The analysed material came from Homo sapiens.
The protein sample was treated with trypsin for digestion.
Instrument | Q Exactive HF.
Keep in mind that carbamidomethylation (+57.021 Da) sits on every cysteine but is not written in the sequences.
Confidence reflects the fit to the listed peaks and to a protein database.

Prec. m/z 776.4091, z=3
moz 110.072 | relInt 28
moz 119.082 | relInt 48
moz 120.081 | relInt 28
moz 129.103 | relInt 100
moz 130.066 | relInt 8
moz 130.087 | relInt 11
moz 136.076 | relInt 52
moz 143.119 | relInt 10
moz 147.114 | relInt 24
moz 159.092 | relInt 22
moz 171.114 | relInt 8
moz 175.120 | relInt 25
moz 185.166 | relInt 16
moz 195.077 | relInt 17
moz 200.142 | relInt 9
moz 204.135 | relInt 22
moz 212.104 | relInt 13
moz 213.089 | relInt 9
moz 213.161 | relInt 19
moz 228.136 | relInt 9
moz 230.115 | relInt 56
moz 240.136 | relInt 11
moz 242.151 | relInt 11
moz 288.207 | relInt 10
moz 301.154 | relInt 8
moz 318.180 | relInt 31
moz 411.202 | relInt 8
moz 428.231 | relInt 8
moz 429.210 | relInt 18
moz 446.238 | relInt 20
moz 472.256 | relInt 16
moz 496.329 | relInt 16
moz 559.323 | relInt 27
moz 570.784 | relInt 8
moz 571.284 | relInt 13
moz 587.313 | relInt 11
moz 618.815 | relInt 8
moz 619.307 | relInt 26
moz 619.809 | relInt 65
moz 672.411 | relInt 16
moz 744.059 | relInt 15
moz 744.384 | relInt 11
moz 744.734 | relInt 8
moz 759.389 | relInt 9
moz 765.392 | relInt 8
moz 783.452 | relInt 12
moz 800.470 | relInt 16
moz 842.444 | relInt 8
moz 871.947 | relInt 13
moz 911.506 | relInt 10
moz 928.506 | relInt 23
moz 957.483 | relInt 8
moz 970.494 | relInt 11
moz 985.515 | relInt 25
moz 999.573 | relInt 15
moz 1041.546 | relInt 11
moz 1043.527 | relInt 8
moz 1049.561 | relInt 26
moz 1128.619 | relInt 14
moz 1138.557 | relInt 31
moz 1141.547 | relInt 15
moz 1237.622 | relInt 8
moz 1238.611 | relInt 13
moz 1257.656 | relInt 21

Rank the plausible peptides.
1. TQKNLGNWKEEAQQLLQNGK - 0.99

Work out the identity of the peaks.
| m/z | ion |
|---|---|
| 147.11 | y1 |
| 204.14 | y2 |
| 318.18 | y3 |
| 446.24 | y4 |
| 559.32 | y5 |
| 672.41 | y6 |
| 800.47 | y7 |
| 999.57 | y9 |
| 1128.62 | y10 |
| 1257.66 | y11 |
| 871.95 | y15^2+ |
| 928.51 | y16^2+ |
| 985.52 | y17^2+ |
| 1049.56 | y18^2+ |
| 230.12 | b2 |
| 472.26 | b4 |
| 129.10 | y1-18 |
| 130.09 | y1-17 |
| 301.15 | y3-17 |
| 429.21 | y4-17 |
| 783.45 | y7-17 |
| 911.51 | y8-17 |
| 212.10 | b2-18 |
| 213.09 | b2-17 |
| 159.09 | Imm-W |

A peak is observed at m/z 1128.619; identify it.
m/z 1128.619 corresponds to y10, i.e. the last 10 residues (EAQQLLQNGK), charge 1+.

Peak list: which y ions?
y1, y2, y3, y4, y5, y6, y7, y9, y10, y11, y15, y16, y17 and y18.